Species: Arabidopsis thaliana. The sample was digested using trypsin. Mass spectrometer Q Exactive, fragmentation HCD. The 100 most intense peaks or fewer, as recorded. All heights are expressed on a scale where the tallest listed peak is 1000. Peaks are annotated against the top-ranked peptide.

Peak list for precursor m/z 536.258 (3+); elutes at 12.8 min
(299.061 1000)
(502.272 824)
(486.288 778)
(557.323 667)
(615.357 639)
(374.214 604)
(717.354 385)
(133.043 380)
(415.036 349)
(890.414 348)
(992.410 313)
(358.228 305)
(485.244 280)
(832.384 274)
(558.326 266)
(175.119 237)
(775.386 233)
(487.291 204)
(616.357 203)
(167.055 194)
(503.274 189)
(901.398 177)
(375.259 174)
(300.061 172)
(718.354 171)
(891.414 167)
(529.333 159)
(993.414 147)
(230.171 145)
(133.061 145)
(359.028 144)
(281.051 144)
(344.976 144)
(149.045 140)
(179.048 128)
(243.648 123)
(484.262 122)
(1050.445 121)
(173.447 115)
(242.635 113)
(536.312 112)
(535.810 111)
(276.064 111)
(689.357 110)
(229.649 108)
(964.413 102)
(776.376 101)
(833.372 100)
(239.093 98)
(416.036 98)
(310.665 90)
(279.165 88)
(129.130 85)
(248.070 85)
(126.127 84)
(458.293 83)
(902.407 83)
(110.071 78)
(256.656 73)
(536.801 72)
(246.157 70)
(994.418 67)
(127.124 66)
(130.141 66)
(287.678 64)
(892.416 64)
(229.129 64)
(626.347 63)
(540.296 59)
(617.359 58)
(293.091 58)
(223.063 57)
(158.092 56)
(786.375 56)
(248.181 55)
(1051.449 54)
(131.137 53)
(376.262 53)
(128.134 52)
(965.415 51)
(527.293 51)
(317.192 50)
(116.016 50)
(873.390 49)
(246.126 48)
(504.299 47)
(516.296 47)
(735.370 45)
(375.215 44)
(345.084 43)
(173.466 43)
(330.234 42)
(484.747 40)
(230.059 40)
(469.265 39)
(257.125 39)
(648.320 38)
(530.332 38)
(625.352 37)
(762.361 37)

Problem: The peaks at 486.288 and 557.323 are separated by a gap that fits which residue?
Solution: It works out to 71.035, which fits alanine (A) (residue mass 71.037).

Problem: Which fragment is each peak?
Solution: 126.127 -> tag reporter, 127.124 -> tag reporter, 128.134 -> tag reporter, 129.130 -> tag reporter, 130.141 -> tag reporter, 131.137 -> tag reporter, 133.043 -> imm(C(cam)), 158.092 -> y1-NH3, 175.119 -> y1, 229.129 -> y2-NH3, 230.171 -> cleaved tag, 246.157 -> y2, 248.070 -> int. C(+57.02)N(+0.98)-CO, 257.125 -> int. QGA, 276.064 -> int. C(+57.02)N(+0.98), 317.192 -> y3, 330.234 -> a1, 358.228 -> b1, 374.214 -> y4, 375.215 -> y4 isotope, 458.293 -> a2, 469.265 -> b2-NH3, 485.244 -> y5-NH3, 486.288 -> b2, 487.291 -> b2 isotope, 502.272 -> y5, 503.274 -> y5 isotope, 529.333 -> a3, 530.332 -> a3 isotope, 540.296 -> b3-NH3, 557.323 -> b3, 558.326 -> b3 isotope, 615.357 -> y6, 616.357 -> y6 isotope, 617.359 -> y6 2nd isotope, 689.357 -> a4, 717.354 -> b4, 718.354 -> b4 isotope, 775.386 -> y7, 832.384 -> b5, 873.390 -> y8-NH3, 890.414 -> y8, 891.414 -> y8 isotope, 892.416 -> y8 2nd isotope, 964.413 -> a6, 965.415 -> a6 isotope, 992.410 -> b6, 993.414 -> b6 isotope, 994.418 -> b6 2nd isotope, 1050.445 -> y9, 1051.449 -> y9 isotope

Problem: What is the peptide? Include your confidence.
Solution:
  (+229.16)-QQAC(+57.02)N(+0.98)C(+57.02)IQGAAR | very strong

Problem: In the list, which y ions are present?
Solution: y1, y2, y3, y4, y5, y6, y7, y8 and y9.

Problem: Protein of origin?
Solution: Non-specific lipid-transfer protein 1 (LTP1, Q42589), residues 71 to 82 (other genes whose proteins hold it: 1).